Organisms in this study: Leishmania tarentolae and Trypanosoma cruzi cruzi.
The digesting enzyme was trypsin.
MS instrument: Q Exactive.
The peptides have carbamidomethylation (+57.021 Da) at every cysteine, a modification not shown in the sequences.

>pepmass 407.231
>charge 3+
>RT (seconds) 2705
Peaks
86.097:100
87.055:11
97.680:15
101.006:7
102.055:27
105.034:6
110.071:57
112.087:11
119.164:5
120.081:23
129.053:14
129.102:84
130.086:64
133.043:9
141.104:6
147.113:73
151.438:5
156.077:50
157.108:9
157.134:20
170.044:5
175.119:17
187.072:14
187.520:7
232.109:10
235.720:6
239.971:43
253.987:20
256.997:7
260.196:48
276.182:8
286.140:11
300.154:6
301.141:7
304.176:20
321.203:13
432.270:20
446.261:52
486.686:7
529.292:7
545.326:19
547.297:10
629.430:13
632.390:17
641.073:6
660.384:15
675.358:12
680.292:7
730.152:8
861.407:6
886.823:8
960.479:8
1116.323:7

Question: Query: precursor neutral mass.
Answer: Take the m/z, subtract 1.00728, multiply what remains by 3, and you get 1218.671 Da.

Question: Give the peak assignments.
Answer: 147.113: y1 +K; 260.196: y2 +I; 446.261: y4 +GE; 545.326: y5 +V; 304.176: b2 +RF; 432.270: b3 +K; 675.358: b5 +NE; 960.479: b8 +VGE; 129.102: y1-H2O; 130.086: y1-NH3; 529.292: b4-NH3; 276.182: a2; 187.072: internal-GE; 286.140: internal-EVG; 300.154: internal-GEI; 86.097: L/I immonium; 87.055: N immonium; 102.055: E immonium; 112.087: R-NH3 immonium; 120.081: F immonium

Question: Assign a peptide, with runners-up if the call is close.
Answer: RFKNEVGEIK [0.99]

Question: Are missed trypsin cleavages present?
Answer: 2: after R1 and K3.